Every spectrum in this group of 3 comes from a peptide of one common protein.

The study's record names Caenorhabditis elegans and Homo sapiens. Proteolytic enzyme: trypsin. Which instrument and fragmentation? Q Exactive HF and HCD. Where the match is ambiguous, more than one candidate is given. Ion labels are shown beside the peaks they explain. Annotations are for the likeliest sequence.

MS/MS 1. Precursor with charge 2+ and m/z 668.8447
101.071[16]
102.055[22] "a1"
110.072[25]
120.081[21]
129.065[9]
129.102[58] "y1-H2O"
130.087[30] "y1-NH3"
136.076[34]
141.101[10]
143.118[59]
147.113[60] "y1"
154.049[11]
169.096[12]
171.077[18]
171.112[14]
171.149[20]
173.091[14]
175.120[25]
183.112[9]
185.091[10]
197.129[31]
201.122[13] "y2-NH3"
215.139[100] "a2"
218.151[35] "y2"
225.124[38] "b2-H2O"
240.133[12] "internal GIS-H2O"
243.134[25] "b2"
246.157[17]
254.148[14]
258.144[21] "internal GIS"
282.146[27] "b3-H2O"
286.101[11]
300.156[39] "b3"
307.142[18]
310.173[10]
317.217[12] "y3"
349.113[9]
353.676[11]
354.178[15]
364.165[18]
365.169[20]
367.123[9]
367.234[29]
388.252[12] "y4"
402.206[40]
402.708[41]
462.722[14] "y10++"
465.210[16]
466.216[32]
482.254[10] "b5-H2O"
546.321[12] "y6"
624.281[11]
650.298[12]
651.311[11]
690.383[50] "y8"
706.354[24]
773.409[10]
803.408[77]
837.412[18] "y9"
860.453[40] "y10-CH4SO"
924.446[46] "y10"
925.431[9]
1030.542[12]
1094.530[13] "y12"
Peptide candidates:
- EIGISM[Oxidation]GSGTAVAK (99%)

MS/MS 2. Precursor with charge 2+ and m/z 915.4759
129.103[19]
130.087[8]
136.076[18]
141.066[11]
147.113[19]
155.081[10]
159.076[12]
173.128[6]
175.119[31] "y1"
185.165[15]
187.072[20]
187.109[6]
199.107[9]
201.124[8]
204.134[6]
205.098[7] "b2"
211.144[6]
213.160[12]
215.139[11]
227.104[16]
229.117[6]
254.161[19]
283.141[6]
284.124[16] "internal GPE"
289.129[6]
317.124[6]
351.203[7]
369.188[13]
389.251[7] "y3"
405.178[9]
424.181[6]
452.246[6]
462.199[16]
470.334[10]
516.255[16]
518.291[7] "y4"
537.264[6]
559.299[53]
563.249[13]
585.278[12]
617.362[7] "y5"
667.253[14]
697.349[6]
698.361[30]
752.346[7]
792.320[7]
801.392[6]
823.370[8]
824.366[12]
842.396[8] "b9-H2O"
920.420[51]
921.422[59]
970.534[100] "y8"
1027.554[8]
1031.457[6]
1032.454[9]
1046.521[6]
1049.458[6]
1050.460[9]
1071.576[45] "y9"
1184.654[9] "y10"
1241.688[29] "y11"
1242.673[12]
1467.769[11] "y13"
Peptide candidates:
- FGTGPEGLTPQQVETLR (99%)

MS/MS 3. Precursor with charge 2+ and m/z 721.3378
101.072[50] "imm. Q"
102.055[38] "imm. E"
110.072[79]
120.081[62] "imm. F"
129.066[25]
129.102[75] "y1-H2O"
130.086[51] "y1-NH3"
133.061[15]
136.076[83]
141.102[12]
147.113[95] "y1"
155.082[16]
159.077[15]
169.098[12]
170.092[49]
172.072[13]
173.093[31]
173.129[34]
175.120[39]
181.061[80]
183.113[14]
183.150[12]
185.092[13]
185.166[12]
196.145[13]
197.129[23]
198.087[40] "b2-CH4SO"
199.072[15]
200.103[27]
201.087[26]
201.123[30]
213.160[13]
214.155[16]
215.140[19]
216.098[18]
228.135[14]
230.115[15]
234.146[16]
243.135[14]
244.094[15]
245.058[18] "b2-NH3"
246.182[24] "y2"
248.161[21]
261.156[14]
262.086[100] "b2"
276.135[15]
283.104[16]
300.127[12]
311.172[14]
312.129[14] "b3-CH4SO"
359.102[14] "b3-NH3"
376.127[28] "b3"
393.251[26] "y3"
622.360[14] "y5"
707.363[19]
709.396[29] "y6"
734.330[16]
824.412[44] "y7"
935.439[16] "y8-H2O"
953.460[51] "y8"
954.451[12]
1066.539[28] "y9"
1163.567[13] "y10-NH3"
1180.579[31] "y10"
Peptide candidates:
- NM[Oxidation]NLEDSTQFVK (99%)

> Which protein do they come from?
Calcium-transporting ATPase (sca-1, G5EEK8, Caenorhabditis elegans).

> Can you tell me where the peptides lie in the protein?
FGTGPEGLTPQQVETLR (16-32), NMNLEDSTQFVK (576-587), EIGISMGSGTAVAK (716-729).

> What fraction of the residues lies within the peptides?
The peptides cover 43 of the 1059 residues, i.e. 4%.